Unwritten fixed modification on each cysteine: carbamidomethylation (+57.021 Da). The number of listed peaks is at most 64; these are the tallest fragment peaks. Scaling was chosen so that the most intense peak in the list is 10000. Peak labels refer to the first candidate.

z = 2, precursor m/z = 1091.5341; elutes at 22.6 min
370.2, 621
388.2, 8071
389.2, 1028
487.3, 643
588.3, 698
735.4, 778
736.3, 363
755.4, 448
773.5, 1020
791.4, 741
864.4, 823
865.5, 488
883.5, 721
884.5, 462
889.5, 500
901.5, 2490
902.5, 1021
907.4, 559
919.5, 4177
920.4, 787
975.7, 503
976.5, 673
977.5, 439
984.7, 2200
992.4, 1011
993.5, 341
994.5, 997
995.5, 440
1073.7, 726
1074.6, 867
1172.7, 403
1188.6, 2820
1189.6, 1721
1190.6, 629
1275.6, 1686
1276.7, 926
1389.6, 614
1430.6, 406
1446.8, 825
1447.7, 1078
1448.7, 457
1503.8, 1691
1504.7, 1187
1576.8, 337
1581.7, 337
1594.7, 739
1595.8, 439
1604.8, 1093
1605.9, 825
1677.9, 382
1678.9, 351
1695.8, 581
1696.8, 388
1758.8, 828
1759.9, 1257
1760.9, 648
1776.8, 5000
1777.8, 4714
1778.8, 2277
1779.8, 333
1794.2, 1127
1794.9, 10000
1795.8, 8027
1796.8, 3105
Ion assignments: y4 = 388.2, y5 = 487.3, y6 = 588.3, y7 = 735.4, y8 = 864.4, y9 = 992.4, y11 = 1188.6, y12 = 1275.6, y13 = 1389.6, y14 = 1446.8, y15 = 1503.8, y16 = 1604.8, y19²⁺ = 984.7, b7 = 736.3, b9 = 907.4, b10 = 994.5, b12 = 1190.6, b14 = 1447.7, b15 = 1594.7, b16 = 1695.8, b17 = 1794.9, y4-H2O = 370.2, b9-H2O = 889.5, b10-H2O = 976.5, b12-H2O = 1172.7, b14-NH3 = 1430.6, b15-H2O = 1576.8, b16-H2O = 1677.9, b17-H2O = 1776.8, y10-NH3 or b11-NH3 = 1074.6, y4 M+1 = 389.2, y8 M+1 = 865.5, y9 M+1 = 993.5, b10 M+1 = 995.5, y11 M+1 = 1189.6, y12 M+1 = 1276.7, b14 M+1 = 1448.7, y15 M+1 = 1504.7, b15 M+1 = 1595.8, y16 M+1 = 1605.9, b16 M+1 = 1696.8, b17-H2O M+1 = 1777.8, b17 M+1 = 1795.8
Candidates, best first: {"ITYGE[+14.0157]TGGNSPVQEFTVPGSK": "85%"}
PTMs: methylation on E5
Calculated monoisotopic mass: 2181.0590 Da
Intensity explained: 74%
Backbone bonds with an ion: 13 of 20
Species: Homo sapiens

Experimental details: The sample analysed here came from Homo sapiens. Recorded for this sample: clinical group: herniated disc. The proteins underwent trypsin digestion. Tandem mass spectra were obtained on LTQ Orbitrap Velos by means of CID fragmentation. Fragment masses are of low resolution, good to about 0.5 m/z.